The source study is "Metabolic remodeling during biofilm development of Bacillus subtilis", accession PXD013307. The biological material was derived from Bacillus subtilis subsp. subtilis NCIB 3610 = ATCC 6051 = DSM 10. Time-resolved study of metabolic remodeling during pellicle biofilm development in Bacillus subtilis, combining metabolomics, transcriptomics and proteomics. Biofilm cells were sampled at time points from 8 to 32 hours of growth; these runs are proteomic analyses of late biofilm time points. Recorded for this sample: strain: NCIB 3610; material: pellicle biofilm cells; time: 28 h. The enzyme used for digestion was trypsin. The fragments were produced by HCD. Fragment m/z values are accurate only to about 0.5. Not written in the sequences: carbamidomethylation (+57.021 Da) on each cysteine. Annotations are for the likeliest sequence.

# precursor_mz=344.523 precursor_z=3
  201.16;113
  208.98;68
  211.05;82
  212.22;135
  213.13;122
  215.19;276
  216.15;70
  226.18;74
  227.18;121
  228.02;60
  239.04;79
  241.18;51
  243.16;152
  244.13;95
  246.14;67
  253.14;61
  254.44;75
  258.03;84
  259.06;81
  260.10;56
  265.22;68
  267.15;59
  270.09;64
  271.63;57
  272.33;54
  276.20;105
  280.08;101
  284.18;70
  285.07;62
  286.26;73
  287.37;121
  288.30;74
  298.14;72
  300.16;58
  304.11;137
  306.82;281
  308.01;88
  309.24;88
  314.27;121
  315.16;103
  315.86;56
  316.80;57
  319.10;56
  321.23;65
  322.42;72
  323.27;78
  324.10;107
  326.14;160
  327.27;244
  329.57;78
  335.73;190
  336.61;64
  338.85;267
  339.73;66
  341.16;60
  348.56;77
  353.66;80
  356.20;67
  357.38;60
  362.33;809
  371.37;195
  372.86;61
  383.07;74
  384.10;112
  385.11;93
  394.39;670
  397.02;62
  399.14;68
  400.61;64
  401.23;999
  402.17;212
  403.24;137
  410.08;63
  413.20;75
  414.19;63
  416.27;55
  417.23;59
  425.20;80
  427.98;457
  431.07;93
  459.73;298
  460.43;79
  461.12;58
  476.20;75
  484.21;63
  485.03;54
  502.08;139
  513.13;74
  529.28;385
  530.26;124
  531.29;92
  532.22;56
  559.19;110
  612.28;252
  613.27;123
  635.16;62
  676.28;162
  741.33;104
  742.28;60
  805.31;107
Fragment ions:
304.11 → y2
401.23 → y3
529.28 → y4
676.28 → y5
805.31 → y6
459.73 → y7 2+
227.18 → b2
356.20 → b3
394.39 → y6-H2O 2+
402.17 → y3 M+1
530.26 → y4 M+1
Candidate: IIEM(ox)KPER - 0.98
Theoretical neutral mass: 1030.5481 Da; Matched intensity: 26%; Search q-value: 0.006; Stretches of unproven order: E7-R8